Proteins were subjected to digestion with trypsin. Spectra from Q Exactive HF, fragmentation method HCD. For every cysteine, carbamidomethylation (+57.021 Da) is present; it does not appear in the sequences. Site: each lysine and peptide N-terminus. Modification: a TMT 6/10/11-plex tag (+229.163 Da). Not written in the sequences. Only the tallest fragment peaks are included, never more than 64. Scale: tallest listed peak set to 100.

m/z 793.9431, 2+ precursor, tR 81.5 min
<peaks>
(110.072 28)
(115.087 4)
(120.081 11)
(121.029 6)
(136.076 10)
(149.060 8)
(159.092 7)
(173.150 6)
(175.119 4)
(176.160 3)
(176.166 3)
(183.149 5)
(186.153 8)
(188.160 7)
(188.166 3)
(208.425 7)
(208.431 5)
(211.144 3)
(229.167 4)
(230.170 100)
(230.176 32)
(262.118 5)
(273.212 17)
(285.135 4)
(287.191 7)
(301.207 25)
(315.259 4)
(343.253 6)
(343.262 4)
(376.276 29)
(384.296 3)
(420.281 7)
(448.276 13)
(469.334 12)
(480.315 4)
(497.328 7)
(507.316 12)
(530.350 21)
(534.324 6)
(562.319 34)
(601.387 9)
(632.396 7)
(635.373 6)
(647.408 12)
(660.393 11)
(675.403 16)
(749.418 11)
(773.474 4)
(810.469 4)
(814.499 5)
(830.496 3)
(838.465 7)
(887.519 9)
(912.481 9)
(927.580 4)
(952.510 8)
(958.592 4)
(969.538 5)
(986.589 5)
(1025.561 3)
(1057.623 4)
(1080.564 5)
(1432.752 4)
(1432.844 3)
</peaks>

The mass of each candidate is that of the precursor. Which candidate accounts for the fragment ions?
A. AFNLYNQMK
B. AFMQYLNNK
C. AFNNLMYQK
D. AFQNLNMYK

It is A, AFNLYNQMK. Count of matched b and y ions: 13 for A, 3 for B, 5 for C and 3 for D.

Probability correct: 99%
Peak annotations: 376.276 -> y1, 507.316 -> y2, 635.373 -> y3, 749.418 -> y4, 912.481 -> y5, 1025.561 -> y6, 301.207 -> b1, 448.276 -> b2, 562.319 -> b3, 675.403 -> b4, 838.465 -> b5, 952.510 -> b6, 1080.564 -> b7, 273.212 -> a1, 420.281 -> a2, 534.324 -> a3, 647.408 -> a4, 810.469 -> a5, 120.081 -> imm. F, 136.076 -> imm. Y, 230.170 -> whole tag